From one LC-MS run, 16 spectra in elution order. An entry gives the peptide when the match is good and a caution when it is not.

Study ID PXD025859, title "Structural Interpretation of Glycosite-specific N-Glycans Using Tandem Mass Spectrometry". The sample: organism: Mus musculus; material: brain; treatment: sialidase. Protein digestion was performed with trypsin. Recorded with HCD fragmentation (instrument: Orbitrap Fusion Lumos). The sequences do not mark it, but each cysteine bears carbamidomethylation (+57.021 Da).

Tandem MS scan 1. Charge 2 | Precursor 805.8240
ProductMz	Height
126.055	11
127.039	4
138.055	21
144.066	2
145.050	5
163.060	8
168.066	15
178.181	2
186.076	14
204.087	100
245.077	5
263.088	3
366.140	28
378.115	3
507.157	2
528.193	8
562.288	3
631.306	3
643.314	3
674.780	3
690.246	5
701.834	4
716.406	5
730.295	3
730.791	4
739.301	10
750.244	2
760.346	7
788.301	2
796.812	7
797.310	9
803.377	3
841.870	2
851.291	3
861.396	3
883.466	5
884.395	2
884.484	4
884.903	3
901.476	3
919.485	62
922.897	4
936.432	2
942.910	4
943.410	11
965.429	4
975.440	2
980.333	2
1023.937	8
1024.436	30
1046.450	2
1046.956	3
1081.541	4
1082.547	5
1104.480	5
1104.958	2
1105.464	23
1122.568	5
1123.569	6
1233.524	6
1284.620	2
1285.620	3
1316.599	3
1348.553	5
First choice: KNTGTEETNEEDEN(deam)
ID confidence: 0.99
Calculated monoisotopic mass: 1609.6227 Da | Share of listed intensity explained: 16% | Protein match: Guanylate cyclase soluble subunit beta-1 (Gucy1b1, O54865) | Protein positions: 607-620
Ion assignments:
m/z 245.077: y(2)-H2O
m/z 263.088: y(2)
m/z 378.115: y(3)
m/z 507.157: y(4)
m/z 631.306: b(6)
m/z 674.780: b(12) 2+
m/z 730.295: b(13)-H2O 2+
m/z 730.791: b(13)-NH3 2+
m/z 739.301: b(13) 2+
m/z 750.244: y(6)
m/z 760.346: b(7)
m/z 796.812: precursor-H2O 2+
m/z 797.310: precursor-NH3 2+
m/z 851.291: y(7)
m/z 861.396: b(8)
m/z 975.440: b(9)
m/z 980.333: y(8)
m/z 1104.480: b(10)
m/z 1233.524: b(11)
m/z 1348.553: b(12)

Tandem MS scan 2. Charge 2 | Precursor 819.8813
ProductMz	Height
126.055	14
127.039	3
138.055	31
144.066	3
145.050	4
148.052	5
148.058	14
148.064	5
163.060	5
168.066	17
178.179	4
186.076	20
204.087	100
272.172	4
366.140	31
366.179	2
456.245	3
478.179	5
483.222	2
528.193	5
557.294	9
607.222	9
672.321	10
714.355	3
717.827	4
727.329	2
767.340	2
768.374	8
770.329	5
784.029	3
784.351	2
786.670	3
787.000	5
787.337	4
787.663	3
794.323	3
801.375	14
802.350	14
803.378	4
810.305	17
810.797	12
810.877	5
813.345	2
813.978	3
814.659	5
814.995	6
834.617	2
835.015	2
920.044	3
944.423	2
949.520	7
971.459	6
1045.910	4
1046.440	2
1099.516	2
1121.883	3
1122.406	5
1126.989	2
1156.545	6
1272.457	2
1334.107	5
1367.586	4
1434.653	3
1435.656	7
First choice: PGEQAGGAGAEGAAGGEPR
ID confidence: 0.75
Ion assignments:
m/z 272.172: y(2)
m/z 483.222: b(5)
m/z 714.355: y(8)
m/z 810.877: precursor-H2O 2+
m/z 971.459: y(11)
m/z 1099.516: y(13)
m/z 1156.545: y(14)
m/z 1367.586: b(17)

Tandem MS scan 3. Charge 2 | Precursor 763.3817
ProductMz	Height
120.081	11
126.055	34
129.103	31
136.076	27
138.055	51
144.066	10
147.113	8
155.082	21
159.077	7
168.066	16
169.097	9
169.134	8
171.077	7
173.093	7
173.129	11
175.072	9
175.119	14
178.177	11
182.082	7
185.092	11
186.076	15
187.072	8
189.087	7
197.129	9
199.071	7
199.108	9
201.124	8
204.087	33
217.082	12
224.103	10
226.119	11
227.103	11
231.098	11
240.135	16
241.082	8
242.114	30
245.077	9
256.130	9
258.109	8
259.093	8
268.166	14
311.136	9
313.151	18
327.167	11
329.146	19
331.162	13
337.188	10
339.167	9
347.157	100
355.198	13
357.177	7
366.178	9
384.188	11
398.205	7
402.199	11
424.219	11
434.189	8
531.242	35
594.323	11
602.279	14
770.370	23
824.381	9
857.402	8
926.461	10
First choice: ASTAAPVASPAAPSPGSS
ID confidence: 0.99
Calculated monoisotopic mass: 1524.7420 Da | Share of listed intensity explained: 42% | Protein match: Synapsin-1 (Syn1, O88935) | Protein positions: 54-71
Ion assignments:
m/z 159.077: b(2)
m/z 175.072: y(2)-H2O
m/z 240.135: int AAP
m/z 242.114: b(3)-H2O
m/z 256.130: int ASP
m/z 268.166: int APV
m/z 313.151: b(4)-H2O
m/z 327.167: int ASPA
m/z 329.146: y(4)-H2O
m/z 331.162: b(4)
m/z 337.188: int PAAP
m/z 339.167: int PSPG
m/z 347.157: y(4)
m/z 355.198: int PVAS
m/z 384.188: b(5)-H2O
m/z 402.199: b(5)
m/z 424.219: int PAAPS
m/z 434.189: y(5)
m/z 531.242: y(6)
m/z 602.279: y(7)
m/z 770.370: y(9)
m/z 857.402: y(10)

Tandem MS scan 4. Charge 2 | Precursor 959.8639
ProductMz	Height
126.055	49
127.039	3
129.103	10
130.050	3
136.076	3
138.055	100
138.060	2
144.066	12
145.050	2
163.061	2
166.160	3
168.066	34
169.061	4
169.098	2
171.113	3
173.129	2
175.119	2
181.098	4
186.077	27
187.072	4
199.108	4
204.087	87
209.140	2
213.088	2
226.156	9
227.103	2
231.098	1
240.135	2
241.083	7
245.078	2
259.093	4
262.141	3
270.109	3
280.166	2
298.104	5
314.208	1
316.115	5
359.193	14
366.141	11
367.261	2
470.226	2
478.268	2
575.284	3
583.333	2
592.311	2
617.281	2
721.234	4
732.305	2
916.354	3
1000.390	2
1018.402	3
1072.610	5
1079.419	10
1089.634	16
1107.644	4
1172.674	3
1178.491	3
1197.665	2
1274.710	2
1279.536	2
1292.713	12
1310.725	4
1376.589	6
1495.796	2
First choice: EGEEPTVYS(ph)DDEEPKD
ID confidence: 0.85
Calculated monoisotopic mass: 1917.7041 Da | Share of listed intensity explained: 13% | Protein match: Membrane-associated progesterone receptor component 1 (Pgrmc1, O55022) | Protein positions: 173-188
Ion assignments:
m/z 136.076: immonium Y
m/z 169.061: b(2)-H2O
m/z 187.072: b(2)
m/z 262.141: y(2)
m/z 298.104: b(3)-H2O
m/z 316.115: b(3)
m/z 359.193: y(3)
m/z 470.226: y(4)-H2O
m/z 617.281: y(5)
m/z 732.305: y(6)
m/z 916.354: y(8)-H3PO4
m/z 1079.419: y(9)-H3PO4
m/z 1178.491: y(10)-H3PO4
m/z 1279.536: y(11)-H3PO4
m/z 1376.589: y(12)-H3PO4

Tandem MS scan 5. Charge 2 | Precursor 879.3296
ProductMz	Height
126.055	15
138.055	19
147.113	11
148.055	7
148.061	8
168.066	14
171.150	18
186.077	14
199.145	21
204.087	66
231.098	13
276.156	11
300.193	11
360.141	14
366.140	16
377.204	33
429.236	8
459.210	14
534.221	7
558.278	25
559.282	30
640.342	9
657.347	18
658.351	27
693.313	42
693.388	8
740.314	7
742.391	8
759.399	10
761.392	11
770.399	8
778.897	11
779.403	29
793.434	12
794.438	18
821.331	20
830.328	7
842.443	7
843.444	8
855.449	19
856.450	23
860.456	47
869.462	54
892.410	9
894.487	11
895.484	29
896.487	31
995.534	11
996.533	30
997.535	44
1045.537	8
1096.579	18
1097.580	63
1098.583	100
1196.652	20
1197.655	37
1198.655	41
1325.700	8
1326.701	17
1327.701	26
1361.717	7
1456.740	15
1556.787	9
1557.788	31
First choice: AGFEES(ph)SETGDYEEK
ID confidence: 0.25
Close rivals: AGFEESS(ph)ETGDYEEK - 0.15
The site of the modification is ambiguous.
Ion assignments (best match):
m/z 147.113: y(1)
m/z 276.156: y(2)
m/z 534.221: b(5)
m/z 740.314: y(6)
m/z 830.328: precursor-H3PO4 2+

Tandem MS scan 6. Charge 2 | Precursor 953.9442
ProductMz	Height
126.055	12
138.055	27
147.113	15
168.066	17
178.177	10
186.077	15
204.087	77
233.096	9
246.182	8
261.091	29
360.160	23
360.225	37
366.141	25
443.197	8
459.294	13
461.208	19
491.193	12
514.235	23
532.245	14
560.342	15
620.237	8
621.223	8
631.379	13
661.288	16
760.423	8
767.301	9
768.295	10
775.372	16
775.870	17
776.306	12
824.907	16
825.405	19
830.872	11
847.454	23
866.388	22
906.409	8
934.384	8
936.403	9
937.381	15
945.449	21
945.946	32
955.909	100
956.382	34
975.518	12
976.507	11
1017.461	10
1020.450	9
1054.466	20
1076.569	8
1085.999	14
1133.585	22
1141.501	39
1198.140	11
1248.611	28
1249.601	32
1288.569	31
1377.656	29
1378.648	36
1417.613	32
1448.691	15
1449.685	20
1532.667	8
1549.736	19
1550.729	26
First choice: unknown

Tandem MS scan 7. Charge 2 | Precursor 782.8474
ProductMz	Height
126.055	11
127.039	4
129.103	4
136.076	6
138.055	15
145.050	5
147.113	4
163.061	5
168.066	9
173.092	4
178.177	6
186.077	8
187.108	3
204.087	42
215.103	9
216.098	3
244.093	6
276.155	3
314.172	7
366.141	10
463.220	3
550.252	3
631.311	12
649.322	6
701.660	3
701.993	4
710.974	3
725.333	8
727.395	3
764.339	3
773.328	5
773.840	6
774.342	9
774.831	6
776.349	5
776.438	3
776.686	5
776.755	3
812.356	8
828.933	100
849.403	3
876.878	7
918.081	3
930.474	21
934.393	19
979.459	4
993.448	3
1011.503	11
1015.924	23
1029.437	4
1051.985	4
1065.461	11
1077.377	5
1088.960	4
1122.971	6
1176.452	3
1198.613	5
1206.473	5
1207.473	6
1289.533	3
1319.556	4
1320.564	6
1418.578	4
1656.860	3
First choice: DRAEEDMDDVLEK
ID confidence: 0.75
Ion assignments:
m/z 129.103: y(1)-H2O
m/z 147.113: y(1)
m/z 276.155: y(2)
m/z 725.333: y(12) 2+
m/z 773.840: precursor-H2O 2+
m/z 774.342: precursor-H2O 2+ M+1
m/z 849.403: y(7)
m/z 1077.377: b(9)
m/z 1176.452: b(10)
m/z 1289.533: b(11)
m/z 1418.578: b(12)

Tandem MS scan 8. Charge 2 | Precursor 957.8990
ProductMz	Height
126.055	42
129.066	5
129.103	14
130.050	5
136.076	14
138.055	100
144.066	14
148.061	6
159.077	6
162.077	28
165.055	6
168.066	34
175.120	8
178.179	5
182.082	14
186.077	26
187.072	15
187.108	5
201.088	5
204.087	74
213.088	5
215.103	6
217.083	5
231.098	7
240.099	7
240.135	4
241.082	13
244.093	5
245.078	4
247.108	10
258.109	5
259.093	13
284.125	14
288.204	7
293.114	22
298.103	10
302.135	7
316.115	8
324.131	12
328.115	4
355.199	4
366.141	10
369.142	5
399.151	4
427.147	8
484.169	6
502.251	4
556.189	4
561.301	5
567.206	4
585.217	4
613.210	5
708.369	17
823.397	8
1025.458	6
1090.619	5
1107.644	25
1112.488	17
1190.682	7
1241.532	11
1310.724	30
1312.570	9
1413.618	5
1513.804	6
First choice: EQQ(deam)DTAESSDDFGSQ(deam)LR
ID confidence: 0.75
Close rivals: EQ(deam)QDTAESSDDFGSQ(deam)LR - 0.25
The site of the modification is ambiguous.
Ion assignments (best match):
m/z 175.120: y(1)
m/z 240.099: b(2)-H2O
m/z 241.082: b(2)-NH3
m/z 258.109: b(2)
m/z 288.204: y(2)
m/z 369.142: b(3)-H2O
m/z 484.169: b(4)-H2O
m/z 561.301: y(5)
m/z 585.217: b(5)-H2O
m/z 708.369: y(6)
m/z 823.397: y(7)
m/z 1025.458: y(9)
m/z 1112.488: y(10)
m/z 1241.532: y(11)
m/z 1312.570: y(12)
m/z 1413.618: y(13)

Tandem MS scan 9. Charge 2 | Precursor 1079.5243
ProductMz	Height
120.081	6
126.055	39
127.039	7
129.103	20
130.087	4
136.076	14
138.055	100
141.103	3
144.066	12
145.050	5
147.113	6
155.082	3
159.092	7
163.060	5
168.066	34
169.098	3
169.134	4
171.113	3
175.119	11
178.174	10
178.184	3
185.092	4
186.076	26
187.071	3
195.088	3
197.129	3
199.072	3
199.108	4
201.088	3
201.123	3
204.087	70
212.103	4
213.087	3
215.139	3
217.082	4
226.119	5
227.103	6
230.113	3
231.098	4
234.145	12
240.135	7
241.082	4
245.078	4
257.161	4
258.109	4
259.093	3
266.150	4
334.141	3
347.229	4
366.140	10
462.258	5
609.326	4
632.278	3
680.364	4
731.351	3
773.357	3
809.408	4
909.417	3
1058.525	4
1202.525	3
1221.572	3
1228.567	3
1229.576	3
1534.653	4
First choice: KQTIENSQ(deam)GAYQEAFDISK
ID confidence: 0.55
Close rivals: KQTIEN(deam)SQGAYQEAFDISK - 0.20
The site of the modification is ambiguous.
Ion assignments (best match):
m/z 120.081: immonium F
m/z 129.103: y(1)-H2O
m/z 130.087: y(1)-NH3
m/z 136.076: immonium Y
m/z 147.113: y(1)
m/z 234.145: y(2)
m/z 240.135: b(2)-NH3
m/z 257.161: b(2)
m/z 347.229: y(3)
m/z 462.258: y(4)
m/z 609.326: y(5)
m/z 680.364: y(6)
m/z 809.408: y(7)
m/z 1058.525: b(10)
m/z 1221.572: b(11)

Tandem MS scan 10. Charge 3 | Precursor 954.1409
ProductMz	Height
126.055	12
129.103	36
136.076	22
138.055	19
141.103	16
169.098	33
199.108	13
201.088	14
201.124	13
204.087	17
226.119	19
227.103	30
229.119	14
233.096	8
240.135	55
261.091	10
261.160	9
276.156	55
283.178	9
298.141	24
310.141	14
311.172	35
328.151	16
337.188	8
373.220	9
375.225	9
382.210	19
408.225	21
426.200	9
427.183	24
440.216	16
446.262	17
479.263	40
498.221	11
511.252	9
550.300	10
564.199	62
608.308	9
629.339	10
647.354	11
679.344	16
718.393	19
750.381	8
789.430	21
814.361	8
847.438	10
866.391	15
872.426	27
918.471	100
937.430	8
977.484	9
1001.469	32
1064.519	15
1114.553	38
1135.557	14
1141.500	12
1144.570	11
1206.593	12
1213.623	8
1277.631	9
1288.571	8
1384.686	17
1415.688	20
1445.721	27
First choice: APAPAAPAAAEPQ(deam)AEAPAAAASSEQ(deam)SVAVKE
ID confidence: 0.95
Calculated monoisotopic mass: 2859.3774 Da | Share of listed intensity explained: 57% | Protein match: Brain acid soluble protein 1 (Basp1, Q91XV3) | Protein positions: 196-226
Ion assignments:
m/z 141.103: a(2)
m/z 169.098: b(2)
m/z 199.108: int EP-CO
m/z 201.088: int AE
m/z 227.103: int EP
m/z 240.135: b(3)
m/z 276.156: y(2)
m/z 298.141: int AEP
m/z 311.172: int APAA
m/z 337.188: b(4)
m/z 375.225: y(3)
m/z 382.210: int PAAAA
m/z 408.225: b(5)
m/z 427.183: int AEPQ(deam)
m/z 440.216: int PAAAE
m/z 446.262: y(4)
m/z 479.263: b(6)
m/z 498.221: int PQ(deam)AEA
m/z 629.339: b(8)-H2O
m/z 647.354: b(8)
m/z 718.393: b(9)
m/z 789.430: b(10)
m/z 918.471: b(11)
m/z 977.484: y(9)
m/z 1064.519: y(10)
m/z 1135.557: y(11)
m/z 1144.570: b(13)
m/z 1206.593: y(12)
m/z 1277.631: y(13)
m/z 1415.688: b(16)
m/z 1445.721: y(15)

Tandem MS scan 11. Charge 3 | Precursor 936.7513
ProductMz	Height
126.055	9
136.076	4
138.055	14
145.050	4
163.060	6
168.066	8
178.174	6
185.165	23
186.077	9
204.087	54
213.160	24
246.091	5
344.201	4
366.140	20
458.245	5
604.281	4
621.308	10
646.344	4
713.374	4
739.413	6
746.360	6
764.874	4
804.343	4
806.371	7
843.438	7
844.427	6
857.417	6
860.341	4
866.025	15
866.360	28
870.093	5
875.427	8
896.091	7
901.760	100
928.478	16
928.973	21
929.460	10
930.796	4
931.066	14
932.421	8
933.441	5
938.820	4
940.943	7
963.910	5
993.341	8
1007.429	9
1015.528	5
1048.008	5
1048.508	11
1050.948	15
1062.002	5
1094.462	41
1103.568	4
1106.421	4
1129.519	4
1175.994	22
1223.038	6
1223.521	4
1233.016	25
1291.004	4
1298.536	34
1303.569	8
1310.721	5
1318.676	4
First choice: LVMNYSSSSQEMGDHQ(deam)YTIICSEK
ID confidence: 0.40
Close rivals: LVMNYSSSSQ(deam)EMGDHQYTIICSEK - 0.40
The site of the modification is ambiguous.
Ion assignments (best match):
m/z 136.076: immonium Y
m/z 185.165: a(2)
m/z 213.160: b(2)
m/z 344.201: b(3)
m/z 458.245: b(4)
m/z 604.281: b(5)-NH3
m/z 621.308: b(5)
m/z 866.025: y(22) 3+
m/z 866.360: y(22) 3+ M+1
m/z 931.066: precursor-NH3 3+
m/z 963.910: y(16) 2+
m/z 1007.429: y(17) 2+
m/z 1050.948: y(18) 2+
m/z 1094.462: y(19) 2+
m/z 1175.994: y(20) 2+
m/z 1223.521: b(21) 2+
m/z 1233.016: y(21) 2+
m/z 1298.536: y(22) 2+

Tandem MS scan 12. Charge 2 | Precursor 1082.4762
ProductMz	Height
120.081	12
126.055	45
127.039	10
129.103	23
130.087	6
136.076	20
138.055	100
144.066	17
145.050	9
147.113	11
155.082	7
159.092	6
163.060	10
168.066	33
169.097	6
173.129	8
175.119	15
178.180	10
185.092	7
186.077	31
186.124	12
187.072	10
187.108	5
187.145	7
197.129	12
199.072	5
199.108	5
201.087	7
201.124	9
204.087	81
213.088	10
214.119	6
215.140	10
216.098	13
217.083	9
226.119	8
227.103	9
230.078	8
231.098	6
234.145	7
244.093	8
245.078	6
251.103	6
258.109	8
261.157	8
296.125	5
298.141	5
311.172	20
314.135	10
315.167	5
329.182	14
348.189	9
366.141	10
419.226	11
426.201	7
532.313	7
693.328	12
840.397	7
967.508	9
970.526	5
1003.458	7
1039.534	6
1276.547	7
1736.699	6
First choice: unassigned

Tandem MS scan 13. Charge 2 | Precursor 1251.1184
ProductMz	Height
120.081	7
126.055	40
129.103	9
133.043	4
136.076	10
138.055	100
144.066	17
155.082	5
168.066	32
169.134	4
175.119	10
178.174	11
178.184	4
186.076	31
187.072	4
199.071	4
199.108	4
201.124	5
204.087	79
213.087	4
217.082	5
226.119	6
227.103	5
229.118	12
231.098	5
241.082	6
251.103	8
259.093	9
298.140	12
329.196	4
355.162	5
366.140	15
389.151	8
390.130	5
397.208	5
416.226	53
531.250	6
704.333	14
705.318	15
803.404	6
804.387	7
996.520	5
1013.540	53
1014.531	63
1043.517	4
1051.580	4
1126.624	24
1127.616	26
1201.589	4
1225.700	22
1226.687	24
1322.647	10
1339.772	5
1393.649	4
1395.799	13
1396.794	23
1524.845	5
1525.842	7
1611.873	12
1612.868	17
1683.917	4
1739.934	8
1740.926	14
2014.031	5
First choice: VECVGSEGASEGIVLPLVSSN(deam)SGPR
ID confidence: 0.98
Calculated monoisotopic mass: 2500.2115 Da | Share of listed intensity explained: 34% | Protein match: Intercellular adhesion molecule 5 (Icam5, Q60625) | Protein positions: 605-629
Ion assignments:
m/z 133.043: immonium C(cam)
m/z 175.119: y(1)
m/z 201.124: a(2)
m/z 229.118: b(2)
m/z 329.196: y(3)
m/z 389.151: b(3)
m/z 416.226: y(4)
m/z 531.250: y(5)
m/z 705.318: y(7)
m/z 804.387: y(8)
m/z 996.520: y(10)-H2O
m/z 1014.531: y(10)
m/z 1127.616: y(11)
m/z 1201.589: y(24) 2+
m/z 1226.687: y(12)
m/z 1339.772: y(13)
m/z 1396.794: y(14)
m/z 1525.842: y(15)
m/z 1612.868: y(16)
m/z 1683.917: y(17)
m/z 1740.926: y(18)
m/z 2014.031: y(21)

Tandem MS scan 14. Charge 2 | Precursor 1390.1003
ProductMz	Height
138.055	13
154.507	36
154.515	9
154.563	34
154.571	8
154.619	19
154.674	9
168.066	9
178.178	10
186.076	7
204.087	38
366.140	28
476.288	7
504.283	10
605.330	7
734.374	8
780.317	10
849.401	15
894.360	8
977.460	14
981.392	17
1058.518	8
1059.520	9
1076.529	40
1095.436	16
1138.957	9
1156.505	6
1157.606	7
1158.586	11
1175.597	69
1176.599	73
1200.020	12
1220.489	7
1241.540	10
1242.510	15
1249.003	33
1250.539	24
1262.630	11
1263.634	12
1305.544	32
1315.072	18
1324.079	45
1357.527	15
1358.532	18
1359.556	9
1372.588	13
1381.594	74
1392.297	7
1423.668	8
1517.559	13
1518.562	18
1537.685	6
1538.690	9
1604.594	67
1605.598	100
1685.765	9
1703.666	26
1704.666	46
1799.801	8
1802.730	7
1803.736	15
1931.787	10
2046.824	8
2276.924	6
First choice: GILGYTEDQVVSCDFNSNSHSSTFD
ID confidence: 0.99
Calculated monoisotopic mass: 2778.1715 Da | Share of listed intensity explained: 62%
Ion assignments:
m/z 476.288: a(5)
m/z 504.283: b(5)
m/z 605.330: b(6)
m/z 734.374: b(7)
m/z 780.317: y(7)
m/z 849.401: b(8)
m/z 894.360: y(8)
m/z 977.460: b(9)
m/z 981.392: y(9)
m/z 1058.518: b(10)-H2O
m/z 1059.520: b(10)-H2O M+1
m/z 1076.529: b(10)
m/z 1095.436: y(10)
m/z 1175.597: b(11)
m/z 1176.599: b(11) M+1
m/z 1241.540: b(23)-NH3 2+
m/z 1242.510: y(11)
m/z 1262.630: b(12)
m/z 1263.634: b(12) M+1
m/z 1315.072: b(24)-NH3 2+
m/z 1357.527: y(12)
m/z 1358.532: y(12) M+1
m/z 1381.594: precursor-NH3 2+
m/z 1517.559: y(13)
m/z 1518.562: y(13) M+1
m/z 1537.685: b(14)
m/z 1538.690: b(14) M+1
m/z 1604.594: y(14)
m/z 1605.598: y(14) M+1
m/z 1703.666: y(15)
m/z 1704.666: y(15) M+1
m/z 1802.730: y(16)
m/z 1803.736: y(16) M+1

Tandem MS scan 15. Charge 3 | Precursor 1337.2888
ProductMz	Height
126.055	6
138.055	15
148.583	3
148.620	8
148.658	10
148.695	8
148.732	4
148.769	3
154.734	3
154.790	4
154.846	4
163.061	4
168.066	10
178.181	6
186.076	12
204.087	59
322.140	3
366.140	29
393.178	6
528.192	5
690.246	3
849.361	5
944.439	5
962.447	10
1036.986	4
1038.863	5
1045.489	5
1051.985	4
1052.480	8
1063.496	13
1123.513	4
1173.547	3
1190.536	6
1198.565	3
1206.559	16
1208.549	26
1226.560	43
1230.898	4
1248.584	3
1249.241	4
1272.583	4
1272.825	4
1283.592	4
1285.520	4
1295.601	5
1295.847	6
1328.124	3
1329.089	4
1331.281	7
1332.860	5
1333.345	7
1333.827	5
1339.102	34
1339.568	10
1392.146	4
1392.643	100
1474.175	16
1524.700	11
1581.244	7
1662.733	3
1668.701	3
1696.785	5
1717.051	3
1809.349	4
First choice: none found

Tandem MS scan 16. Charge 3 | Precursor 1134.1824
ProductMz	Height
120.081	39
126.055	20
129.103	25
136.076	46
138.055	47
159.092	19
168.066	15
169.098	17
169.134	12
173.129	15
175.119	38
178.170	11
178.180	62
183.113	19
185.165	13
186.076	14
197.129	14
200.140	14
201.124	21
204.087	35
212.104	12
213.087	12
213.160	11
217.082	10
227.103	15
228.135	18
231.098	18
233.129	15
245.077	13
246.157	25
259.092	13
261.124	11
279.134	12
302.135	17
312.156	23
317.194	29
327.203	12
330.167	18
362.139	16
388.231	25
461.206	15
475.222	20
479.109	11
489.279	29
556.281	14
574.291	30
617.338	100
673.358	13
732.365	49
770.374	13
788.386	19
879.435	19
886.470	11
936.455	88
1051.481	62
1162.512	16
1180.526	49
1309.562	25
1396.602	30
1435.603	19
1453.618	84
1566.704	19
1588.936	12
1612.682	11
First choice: VTEMLVNVLN(deam)ICSDDELGSEEDGFDGATAAAR at M+1
ID confidence: 0.55
Close rivals: VTEMLVN(deam)VLNICSDDELGSEEDGFDGATAAAR at M+1 - 0.25; VTEMLVN(deam)VLN(deam)ICSDDELGSEEDGFDGATAAAR - 0.05
Deamidation and a 13C precursor both add about 1 Da.
Ion assignments (best match):
m/z 120.081: immonium F
m/z 173.129: a(2)
m/z 175.119: y(1)
m/z 183.113: b(2)-H2O
m/z 185.165: int LV-CO
m/z 201.124: b(2)
m/z 213.087: int TE-H2O
m/z 213.160: int LV
m/z 217.082: int SE
m/z 231.098: int TE
m/z 245.077: int DE
m/z 246.157: y(2)
m/z 259.092: int EE
m/z 312.156: b(3)-H2O
m/z 317.194: y(3)
m/z 327.203: int LVN
m/z 330.167: b(3)
m/z 362.139: int TEM
m/z 388.231: y(4)
m/z 461.206: b(4)
m/z 475.222: int TEML
m/z 489.279: y(5)
m/z 556.281: b(5)-H2O
m/z 574.291: b(5)
m/z 617.338: y(7)
m/z 673.358: b(6)
m/z 732.365: y(8)
m/z 770.374: b(7)-NH3
m/z 879.435: y(9)
m/z 886.470: b(8)
m/z 936.455: y(10)
m/z 1051.481: y(11)
m/z 1162.512: y(12)-H2O
m/z 1180.526: y(12)
m/z 1309.562: y(13)
m/z 1396.602: y(14)
m/z 1435.603: y(15)-H2O
m/z 1453.618: y(15)
m/z 1566.704: y(16)